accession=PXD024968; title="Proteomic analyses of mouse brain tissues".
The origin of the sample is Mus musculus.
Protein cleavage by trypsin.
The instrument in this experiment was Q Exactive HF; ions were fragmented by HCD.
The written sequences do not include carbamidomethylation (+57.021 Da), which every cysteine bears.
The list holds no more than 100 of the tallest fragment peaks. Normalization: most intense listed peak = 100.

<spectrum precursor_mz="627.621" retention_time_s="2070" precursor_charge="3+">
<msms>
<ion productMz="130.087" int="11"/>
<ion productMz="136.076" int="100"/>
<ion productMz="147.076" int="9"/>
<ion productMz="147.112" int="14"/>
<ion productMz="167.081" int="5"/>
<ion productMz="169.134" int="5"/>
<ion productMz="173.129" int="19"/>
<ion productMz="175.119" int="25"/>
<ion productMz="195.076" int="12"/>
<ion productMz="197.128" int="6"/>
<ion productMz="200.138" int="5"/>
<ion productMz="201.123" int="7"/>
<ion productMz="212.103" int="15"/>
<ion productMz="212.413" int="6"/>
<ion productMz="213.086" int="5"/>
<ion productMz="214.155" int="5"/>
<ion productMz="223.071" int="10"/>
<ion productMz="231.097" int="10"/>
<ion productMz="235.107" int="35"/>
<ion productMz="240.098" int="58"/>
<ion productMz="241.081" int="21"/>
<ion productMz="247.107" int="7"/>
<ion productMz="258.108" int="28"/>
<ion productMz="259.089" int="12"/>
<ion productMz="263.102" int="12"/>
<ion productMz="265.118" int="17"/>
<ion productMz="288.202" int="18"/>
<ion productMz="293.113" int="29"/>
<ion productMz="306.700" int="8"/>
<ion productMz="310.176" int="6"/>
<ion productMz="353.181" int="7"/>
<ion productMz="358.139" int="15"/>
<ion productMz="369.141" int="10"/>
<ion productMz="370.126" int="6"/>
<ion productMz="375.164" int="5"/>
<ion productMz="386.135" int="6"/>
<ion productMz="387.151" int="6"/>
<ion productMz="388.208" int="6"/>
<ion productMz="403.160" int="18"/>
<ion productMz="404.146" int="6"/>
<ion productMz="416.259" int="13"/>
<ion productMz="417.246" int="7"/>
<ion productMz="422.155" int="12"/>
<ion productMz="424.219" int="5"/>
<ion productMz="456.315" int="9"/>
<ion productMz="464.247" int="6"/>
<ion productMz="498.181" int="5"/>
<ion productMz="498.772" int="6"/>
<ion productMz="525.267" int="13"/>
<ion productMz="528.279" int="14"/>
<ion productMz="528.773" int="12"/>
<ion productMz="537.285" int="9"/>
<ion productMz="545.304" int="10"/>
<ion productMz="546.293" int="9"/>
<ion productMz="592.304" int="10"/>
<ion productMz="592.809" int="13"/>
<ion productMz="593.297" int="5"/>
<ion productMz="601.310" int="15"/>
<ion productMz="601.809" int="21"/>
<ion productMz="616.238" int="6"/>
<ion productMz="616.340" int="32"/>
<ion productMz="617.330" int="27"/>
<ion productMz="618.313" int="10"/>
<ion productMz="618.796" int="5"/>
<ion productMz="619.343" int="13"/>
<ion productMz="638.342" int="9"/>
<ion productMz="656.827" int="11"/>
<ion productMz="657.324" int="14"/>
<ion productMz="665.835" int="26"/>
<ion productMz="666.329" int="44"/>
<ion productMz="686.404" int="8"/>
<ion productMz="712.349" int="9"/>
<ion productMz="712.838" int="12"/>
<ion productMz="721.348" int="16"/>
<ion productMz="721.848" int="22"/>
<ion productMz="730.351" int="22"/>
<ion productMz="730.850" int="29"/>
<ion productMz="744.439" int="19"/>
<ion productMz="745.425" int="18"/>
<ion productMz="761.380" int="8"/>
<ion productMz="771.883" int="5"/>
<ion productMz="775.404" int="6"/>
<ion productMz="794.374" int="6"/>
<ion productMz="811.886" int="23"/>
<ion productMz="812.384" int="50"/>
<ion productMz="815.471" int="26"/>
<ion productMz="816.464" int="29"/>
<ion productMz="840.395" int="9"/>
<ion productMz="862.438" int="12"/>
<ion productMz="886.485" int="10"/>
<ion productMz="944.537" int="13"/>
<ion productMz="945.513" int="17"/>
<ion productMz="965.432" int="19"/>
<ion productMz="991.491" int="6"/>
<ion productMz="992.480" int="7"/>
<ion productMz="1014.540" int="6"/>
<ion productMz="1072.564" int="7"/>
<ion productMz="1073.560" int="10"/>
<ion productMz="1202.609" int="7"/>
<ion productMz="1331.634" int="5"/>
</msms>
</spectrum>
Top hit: EQYEEEQEAKAELQ[+0.9840]R
Confidence: 70%
Alternatives: EQYEEEQ[+0.9840]EAKAELQR (prob. 20%)
Identified fragments for the leading candidate:
- y1, 175.119
- y3, 417.246
- y4, 546.293
- y5, 617.330
- y6, 745.425
- y7, 816.464
- y8, 945.513
- y9, 1073.560
- y9++, 537.285
- y10, 1202.609
- y10++, 601.809
- y11, 1331.634
- y11++, 666.329
- y12++, 730.850
- y13++, 812.384
- b2, 258.108
- y4-H2O, 528.279
- y8-H2O++, 464.247
- y9-NH3++, 528.773
- y10-H2O++, 592.809
- y10-NH3++, 593.297
- y11-H2O++, 657.324
- y12-H2O++, 721.848
- b2-H2O, 240.098
- b2-NH3, 241.081
- b3-H2O, 403.160
- b3-NH3, 404.146
- int AK, 200.138
- int YE-CO, 265.118
- int YE, 293.113
- int EEQ-H2O, 369.141
- int EEQ, 387.151
- int YEE, 422.155
- imm Y, 136.076